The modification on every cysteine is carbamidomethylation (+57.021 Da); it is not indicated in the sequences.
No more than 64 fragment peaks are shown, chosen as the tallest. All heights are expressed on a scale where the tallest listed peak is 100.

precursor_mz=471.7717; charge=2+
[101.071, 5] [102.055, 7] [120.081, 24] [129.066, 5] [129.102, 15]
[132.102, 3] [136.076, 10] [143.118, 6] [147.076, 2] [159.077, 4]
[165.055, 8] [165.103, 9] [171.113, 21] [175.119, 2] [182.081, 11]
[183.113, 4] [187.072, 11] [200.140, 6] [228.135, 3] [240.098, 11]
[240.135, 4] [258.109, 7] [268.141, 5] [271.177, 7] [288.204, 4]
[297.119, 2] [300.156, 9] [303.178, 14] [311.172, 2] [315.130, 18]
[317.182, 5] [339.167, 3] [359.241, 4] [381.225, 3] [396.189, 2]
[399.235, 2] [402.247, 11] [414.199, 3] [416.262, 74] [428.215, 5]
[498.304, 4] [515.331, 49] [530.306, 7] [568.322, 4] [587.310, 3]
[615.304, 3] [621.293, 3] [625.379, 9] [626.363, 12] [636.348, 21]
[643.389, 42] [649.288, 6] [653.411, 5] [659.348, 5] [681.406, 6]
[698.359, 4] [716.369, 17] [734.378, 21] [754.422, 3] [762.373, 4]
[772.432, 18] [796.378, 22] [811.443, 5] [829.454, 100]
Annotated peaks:
- 132.102: y1 +L
- 288.204: y2 +R
- 359.241: y3 +A
- 416.262: y4 +G
- 515.331: y5 +V
- 643.389: y6 +Q
- 772.432: y7 +E
- 829.454: y8 +G
- 171.113: b2 +IG
- 300.156: b3 +E
- 428.215: b4 +Q
- 811.443: b8
- 271.177: y2-NH3
- 399.235: y4-NH3
- 498.304: y5-NH3
- 626.363: y6-NH3
- 754.422: y7-H2O
- 143.118: a2
- 129.066: internal-GA
- 159.077: internal-GE-CO
- 187.072: internal-GE
- 200.140: internal-QV-CO
- 228.135: internal-QV
- 240.098: internal-EQ-H2O
- 258.109: internal-EQ
- 297.119: internal-GEQ-H2O
- 315.130: internal-GEQ
- 414.199: internal-GEQV
- 101.071: immonium Q
- 102.055: immonium E
Proposed peptide: IGEQVGARL
Probability: 99%
PTMs: none
Chemical formula: C40H71N13O13
Error: -0.6 ppm
Matched intensity: 62%
Cleavages seen: 8 of 8
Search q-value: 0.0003
Protein match: Nucleolar protein 56 (nol-56, Q21276)
Position in protein: 306-314
Species: Caenorhabditis elegans
Residues whose order the peaks leave open: none

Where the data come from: organism=Caenorhabditis elegans. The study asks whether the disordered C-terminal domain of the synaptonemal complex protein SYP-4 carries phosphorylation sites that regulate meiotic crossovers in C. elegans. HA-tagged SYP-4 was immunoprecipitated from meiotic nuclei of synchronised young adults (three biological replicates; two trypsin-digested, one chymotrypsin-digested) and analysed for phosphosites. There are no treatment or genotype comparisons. Sample conditions: strain: syp-4::ha(ie29); gfp::cosa-1(meIs8); genotype: HA-tagged SYP-4, GFP-tagged COSA-1; material: meiotic nuclei from germline; time: young adult (48 hours after L1); medium: peptone-enriched nematode growth medium with E. coli OP50; treatment: bait: anti-HA antibody (SYP-4::HA); extract: anti-HA immunoprecipitation, in-gel digestion. Digestion protease: chymotrypsin.